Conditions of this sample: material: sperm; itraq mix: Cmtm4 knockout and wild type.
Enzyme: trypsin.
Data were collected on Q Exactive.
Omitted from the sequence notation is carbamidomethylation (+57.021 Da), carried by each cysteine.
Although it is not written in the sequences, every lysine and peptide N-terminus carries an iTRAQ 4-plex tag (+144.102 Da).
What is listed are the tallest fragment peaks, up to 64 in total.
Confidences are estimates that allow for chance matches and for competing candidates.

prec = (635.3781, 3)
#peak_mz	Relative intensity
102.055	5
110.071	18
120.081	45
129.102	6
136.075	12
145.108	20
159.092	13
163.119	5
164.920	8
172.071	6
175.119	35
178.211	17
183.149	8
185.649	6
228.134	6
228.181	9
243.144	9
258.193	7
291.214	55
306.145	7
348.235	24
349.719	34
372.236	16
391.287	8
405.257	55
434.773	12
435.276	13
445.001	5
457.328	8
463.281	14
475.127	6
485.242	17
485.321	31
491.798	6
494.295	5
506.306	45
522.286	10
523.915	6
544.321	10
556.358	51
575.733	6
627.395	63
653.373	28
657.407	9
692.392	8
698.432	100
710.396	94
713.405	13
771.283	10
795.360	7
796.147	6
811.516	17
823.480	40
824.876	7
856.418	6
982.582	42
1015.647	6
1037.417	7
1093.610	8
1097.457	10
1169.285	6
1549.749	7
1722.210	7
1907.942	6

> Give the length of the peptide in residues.
The peptide has 19 residues.

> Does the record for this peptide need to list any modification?
No modification to report.

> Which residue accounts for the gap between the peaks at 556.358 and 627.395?
Measured gap 71.037 versus residue mass 71.037: a match to alanine (A).

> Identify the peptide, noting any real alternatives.
VAGIAAALGGGVLGFTGGK
Match probability: 0.99

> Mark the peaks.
{"120.081": "imm. F", "145.108": "intact tag", "172.071": "internal-GGG", "228.134": "internal-LGG", "291.214": "y1", "306.145": "internal-GFT", "348.235": "y2", "372.236": "b3", "405.257": "y3", "457.328": "a4", "485.321": "b4", "506.306": "y4", "556.358": "b5", "627.395": "b6", "653.373": "y5", "692.392": "y6-H2O", "698.432": "b7", "710.396": "y6", "811.516": "b8", "823.480": "y7", "982.582": "b11", "1093.610": "y11"}